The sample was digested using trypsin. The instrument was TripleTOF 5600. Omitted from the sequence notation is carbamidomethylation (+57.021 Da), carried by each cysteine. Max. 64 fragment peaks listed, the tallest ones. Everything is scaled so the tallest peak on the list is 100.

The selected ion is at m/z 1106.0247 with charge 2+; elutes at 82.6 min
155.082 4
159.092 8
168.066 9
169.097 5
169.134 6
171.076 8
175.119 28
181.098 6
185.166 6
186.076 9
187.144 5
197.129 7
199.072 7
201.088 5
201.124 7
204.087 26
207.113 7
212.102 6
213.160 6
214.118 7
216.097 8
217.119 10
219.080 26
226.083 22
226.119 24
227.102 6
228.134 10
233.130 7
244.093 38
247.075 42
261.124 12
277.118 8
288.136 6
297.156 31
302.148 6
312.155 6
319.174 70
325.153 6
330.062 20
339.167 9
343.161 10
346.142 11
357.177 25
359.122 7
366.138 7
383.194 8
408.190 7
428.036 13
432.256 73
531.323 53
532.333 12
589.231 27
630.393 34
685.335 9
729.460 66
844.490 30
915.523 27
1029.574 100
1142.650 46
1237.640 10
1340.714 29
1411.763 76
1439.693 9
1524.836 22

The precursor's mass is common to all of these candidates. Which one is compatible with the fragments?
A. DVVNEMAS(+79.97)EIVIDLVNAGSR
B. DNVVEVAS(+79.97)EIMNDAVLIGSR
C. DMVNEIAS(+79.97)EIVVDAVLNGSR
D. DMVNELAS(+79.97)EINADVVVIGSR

Option D. Matches (b and y ions) = 2 for A, 3 for B, 7 for C and 13 for D.

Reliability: confident
Labelled peaks: 175.119 y(1), 185.166 int(VI-CO), 213.160 int(VI), 214.118 int(VN), 216.097 int(NE-CO), 219.080 a(2), 226.083 int(NE-H2O), 228.134 int(IN), 244.093 int(NE), 247.075 b(2), 302.148 y(3)-NH3, 319.174 y(3), 325.153 int(VNE-H2O), 339.167 int(NEL-H2O), 343.161 int(VNE), 346.142 b(3), 357.177 int(NEL), 432.256 y(4), 531.323 y(5), 589.231 b(5), 630.393 y(6), 729.460 y(7), 844.490 y(8), 915.523 y(9), 1029.574 y(10), 1142.650 y(11), 1340.714 y(13)-H3PO4, 1411.763 y(14)-H3PO4, 1524.836 y(15)-H3PO4